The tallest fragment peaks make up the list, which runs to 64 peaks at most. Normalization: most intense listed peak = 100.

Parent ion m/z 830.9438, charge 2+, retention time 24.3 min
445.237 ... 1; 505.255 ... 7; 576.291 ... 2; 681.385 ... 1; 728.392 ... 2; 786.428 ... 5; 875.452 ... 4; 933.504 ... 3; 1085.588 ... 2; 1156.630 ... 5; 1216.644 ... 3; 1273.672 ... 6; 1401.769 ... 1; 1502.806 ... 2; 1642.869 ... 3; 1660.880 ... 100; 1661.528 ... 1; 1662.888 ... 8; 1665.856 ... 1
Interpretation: ASTKGPSVFPLAPSSKS (near certain, 99%)
Molecular formula: C74H121N19O24
Explained intensity: 91%
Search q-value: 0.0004
Observed mass: 1659.873 Da
Annotated peaks:
b5	445.237
y5	505.255
y6	576.291
b8	728.392
y8	786.428
b9	875.452
y9	933.504
b11	1085.588
b12	1156.630
y12	1216.644
y13	1273.672
y14	1401.769
y15	1502.806
p	1660.880

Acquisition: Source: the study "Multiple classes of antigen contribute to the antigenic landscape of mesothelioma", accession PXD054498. Source species: Homo sapiens. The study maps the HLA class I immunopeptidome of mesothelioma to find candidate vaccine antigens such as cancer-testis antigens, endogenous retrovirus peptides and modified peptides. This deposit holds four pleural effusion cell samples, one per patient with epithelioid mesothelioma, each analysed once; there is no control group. The sample: material: pleural effusion cells; clinical group: epithelioid malignant pleural mesothelioma; extract: HLA class I peptides (W6/32 immunoprecipitation). The analysis was done without digesting the sample with a protease. Data acquired on Bruker Daltonics timsTOF series.